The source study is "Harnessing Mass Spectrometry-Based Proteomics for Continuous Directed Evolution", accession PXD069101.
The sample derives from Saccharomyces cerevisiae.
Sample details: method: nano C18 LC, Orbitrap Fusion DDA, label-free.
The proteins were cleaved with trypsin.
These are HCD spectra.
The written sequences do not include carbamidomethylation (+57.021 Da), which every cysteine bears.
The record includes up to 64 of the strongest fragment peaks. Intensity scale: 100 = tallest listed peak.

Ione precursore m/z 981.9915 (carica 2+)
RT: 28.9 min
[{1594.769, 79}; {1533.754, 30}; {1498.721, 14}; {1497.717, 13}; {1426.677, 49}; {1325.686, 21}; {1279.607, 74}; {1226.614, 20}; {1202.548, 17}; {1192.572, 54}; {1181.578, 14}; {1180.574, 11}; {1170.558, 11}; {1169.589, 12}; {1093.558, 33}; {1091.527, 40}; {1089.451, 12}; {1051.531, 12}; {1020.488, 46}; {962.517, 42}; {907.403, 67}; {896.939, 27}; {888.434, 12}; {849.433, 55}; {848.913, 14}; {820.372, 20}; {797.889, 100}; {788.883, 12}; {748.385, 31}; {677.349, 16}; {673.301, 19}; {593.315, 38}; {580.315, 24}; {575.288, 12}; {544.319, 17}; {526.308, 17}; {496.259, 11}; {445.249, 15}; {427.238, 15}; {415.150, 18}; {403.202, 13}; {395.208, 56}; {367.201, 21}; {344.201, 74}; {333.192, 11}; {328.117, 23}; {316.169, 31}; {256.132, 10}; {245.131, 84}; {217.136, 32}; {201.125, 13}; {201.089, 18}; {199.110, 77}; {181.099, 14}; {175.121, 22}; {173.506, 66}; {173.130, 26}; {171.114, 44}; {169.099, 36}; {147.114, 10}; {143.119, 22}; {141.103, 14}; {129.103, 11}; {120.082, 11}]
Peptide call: GIPTPAFSTALSFYDGYR
ID confidence: secure
Close rivals: nothing close
Modifications: none
Formula: C92H131N21O27
Precursor error: +8.2 ppm
Share of listed intensity explained: 55%
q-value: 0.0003
Source protein: 6-phosphogluconate dehydrogenase, decarboxylating 1 (GND1, P38720)
Position in protein: 416-433
Taxon: Saccharomyces cerevisiae
Observed mass: 1961.968 Da
Specificity: one end was not made by the enzyme
Order not fixed by the main ion series: G1-I2, P3-T4, Y14-D15, G16-Y17
Peak labels: 120.082 -> imm(F); 141.103 -> internal PA-CO; 143.119 -> a2+; 169.099 -> internal PA; 171.114 -> b2+; 173.130 -> internal LS-CO; 175.121 -> y1+; 181.099 -> internal PT-H2O; 199.110 -> internal PT; 201.125 -> internal LS; 316.169 -> internal PAF; 367.201 -> internal PTPA; 395.208 -> y3+; 403.202 -> internal PAFS; 575.288 -> internal PAFSTA; 673.301 -> y5+; 788.883 -> y14-H2O++; 797.889 -> y14++; 820.372 -> y6+; 888.434 -> y16-NH3++; 896.939 -> y16++; 907.403 -> y7+; 1020.488 -> y8+; 1091.527 -> y9+; 1192.572 -> y10+; 1279.607 -> y11+; 1426.677 -> y12+; 1497.717 -> y13+; 1498.721 -> y13+ 13C; 1594.769 -> y14+